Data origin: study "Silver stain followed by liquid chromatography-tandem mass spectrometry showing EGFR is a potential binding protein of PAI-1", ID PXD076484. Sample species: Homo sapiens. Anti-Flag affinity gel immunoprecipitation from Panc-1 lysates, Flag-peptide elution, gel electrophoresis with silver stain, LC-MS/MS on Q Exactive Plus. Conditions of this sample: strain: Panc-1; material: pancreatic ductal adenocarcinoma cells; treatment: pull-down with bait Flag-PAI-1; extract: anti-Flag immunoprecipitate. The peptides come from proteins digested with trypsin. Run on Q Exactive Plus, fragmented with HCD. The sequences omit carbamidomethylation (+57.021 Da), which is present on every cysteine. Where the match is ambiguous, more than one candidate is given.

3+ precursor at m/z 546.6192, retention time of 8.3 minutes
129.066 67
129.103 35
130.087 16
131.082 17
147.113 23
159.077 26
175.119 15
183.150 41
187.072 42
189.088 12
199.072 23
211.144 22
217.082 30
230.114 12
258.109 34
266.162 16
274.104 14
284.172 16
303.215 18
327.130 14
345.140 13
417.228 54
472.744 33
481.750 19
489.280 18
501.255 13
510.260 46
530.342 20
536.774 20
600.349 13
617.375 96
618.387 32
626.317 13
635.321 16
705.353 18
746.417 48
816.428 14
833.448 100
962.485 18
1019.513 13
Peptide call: ASPLFSQHTAADKHK
Confidence in the match: high, 90%
PTMs: none
Calculated monoisotopic mass: 1636.8322 Da
Precursor mass error: +2.2 ppm
Intensity explained: 20%
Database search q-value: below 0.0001
Species: Homo sapiens
Measured neutral mass: 1636.836 Da
Order not fixed by the main ion series: A1-S2, P3-L4, F5-K13
Ion assignments: y1-H2O 129.103; y1-NH3 130.087; a2 131.082; y1 147.113; b2 159.077; y2-H2O 266.162; y2 284.172; y4-NH3 510.260; y11-H2O++ 626.317; y11++ 635.321